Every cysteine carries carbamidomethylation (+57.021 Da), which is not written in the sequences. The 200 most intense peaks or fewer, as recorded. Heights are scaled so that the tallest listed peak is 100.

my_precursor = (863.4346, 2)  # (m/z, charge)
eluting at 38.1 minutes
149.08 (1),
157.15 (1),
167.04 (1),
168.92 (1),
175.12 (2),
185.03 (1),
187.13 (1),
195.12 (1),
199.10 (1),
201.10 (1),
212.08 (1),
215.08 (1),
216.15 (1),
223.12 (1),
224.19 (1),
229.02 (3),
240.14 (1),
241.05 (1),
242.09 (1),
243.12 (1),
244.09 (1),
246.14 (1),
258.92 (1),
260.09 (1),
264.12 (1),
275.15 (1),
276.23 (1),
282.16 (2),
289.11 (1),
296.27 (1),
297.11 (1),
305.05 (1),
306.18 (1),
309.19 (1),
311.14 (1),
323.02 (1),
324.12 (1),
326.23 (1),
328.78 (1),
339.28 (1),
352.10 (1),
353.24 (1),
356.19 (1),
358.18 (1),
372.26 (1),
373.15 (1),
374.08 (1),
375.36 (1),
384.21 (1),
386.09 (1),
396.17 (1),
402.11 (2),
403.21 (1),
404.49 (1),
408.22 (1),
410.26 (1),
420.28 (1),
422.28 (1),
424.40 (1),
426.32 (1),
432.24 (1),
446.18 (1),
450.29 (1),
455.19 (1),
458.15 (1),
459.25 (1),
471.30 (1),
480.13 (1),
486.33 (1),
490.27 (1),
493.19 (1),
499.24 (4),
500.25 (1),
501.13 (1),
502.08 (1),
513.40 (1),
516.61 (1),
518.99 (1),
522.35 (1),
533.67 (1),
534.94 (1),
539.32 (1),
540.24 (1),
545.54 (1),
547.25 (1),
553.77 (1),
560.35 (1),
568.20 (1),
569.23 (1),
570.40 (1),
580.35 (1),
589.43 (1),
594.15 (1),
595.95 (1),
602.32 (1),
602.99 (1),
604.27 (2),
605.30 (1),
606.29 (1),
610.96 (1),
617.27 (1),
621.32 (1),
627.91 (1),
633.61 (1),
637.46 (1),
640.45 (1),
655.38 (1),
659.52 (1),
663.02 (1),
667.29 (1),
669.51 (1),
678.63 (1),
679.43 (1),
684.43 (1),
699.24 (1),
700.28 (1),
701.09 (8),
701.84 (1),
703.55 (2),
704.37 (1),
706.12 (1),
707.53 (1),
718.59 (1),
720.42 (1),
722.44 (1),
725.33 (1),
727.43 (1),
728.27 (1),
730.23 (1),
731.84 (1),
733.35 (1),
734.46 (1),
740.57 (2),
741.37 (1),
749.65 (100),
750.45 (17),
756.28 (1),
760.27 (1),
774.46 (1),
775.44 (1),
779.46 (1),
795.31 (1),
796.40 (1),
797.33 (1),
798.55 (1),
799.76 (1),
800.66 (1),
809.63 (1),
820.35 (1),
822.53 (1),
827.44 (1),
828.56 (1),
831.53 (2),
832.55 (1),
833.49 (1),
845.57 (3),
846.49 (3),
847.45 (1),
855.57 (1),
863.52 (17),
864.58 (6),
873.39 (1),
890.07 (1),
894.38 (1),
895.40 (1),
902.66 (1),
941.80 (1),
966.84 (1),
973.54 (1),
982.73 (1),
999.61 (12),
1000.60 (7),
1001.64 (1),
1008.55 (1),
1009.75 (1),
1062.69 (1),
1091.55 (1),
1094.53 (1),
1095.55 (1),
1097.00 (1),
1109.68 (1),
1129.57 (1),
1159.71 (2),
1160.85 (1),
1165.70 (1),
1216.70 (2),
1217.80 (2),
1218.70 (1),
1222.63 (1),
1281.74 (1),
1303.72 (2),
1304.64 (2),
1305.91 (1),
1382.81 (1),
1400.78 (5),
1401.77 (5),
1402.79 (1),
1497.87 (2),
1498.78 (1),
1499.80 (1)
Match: VEPPSGCPAGAVGGTLTR
Conf.: high
Modified residues: only the fixed ones | Molecular formula: C72H120N22O25S | Mass error: +1.8 ppm | Intensity explained: 49% | Backbone bonds with an ion: 7 of 17 | Neutral mass: 1724.855 Da | Stretches of unproven order: V1-E2, P4-S5, G6-C7, P8-A9, G10-A11, G13-R18
Peak assignments: 229.02 is b(2), 604.27 is y(6), 605.30 is y(6) 13C, 701.09 is y(15)(2+), 703.55 is y(7), 704.37 is y(7) 13C, 749.65 is y(16)(2+), 831.53 is y(9), 832.55 is y(9) 13C, 999.61 is y(11), 1000.60 is y(11) 13C, 1216.70 is y(13), 1217.80 is y(13) 13C, 1400.78 is y(15)

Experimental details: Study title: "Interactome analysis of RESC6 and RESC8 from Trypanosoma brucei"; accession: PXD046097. The material is from Trypanosoma brucei. Experimental condition: strain: procyclic form 29-13; material: mitochondrial extract; extract: streptavidin pulldown of biotinylated proteins; genotype: RESC8-TurboID, RESC14 RNAi. Digestion: trypsin. Acquired on Orbitrap Fusion Lumos with HCD. Expect fragment mass errors of up to 0.5 m/z.